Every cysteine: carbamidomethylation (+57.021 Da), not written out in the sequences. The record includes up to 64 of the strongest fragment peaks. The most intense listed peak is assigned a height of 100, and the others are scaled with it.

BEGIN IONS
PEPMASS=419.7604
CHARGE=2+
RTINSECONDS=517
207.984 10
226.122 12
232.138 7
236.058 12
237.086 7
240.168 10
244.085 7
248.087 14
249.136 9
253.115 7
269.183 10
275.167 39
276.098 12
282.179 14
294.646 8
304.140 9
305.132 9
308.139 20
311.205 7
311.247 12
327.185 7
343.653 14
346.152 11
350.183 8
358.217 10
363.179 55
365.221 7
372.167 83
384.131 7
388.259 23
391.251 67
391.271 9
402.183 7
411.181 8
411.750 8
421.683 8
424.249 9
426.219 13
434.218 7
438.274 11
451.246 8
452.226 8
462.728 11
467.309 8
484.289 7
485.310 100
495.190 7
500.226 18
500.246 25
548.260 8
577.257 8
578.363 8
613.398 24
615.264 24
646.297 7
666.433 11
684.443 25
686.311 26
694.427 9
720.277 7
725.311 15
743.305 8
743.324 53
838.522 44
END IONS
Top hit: GPAKPIAGK
Conf.: secure, 99%
Could also be: none in contention
Mods: none
Elemental formula: C38H67N11O10
Monoisotopic mass: 837.5072 Da
Explained intensity: 31%
Bond coverage: 6 of 8
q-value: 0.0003
Protein match: Small ribosomal subunit protein uS13 (rpsM, B8H4F6)
Protein positions: 112-120
Species: Caulobacter vibrioides
Neutral mass: 837.506 Da
Stretches of unproven order: A7-K9
Labelled peaks: 275.167 = y3, 388.259 = y4, 485.310 = y5, 613.398 = y6, 684.443 = y7, 391.251 = y8 2+, 226.122 = b3, 838.522 = precursor

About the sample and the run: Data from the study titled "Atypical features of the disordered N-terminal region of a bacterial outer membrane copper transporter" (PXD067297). Taxon: Caulobacter vibrioides NA1000. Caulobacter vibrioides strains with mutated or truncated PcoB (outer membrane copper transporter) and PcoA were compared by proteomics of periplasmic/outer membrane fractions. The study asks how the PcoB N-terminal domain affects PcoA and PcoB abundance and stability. The protease used was trypsin. The mass spectrometer was timsTOF Pro.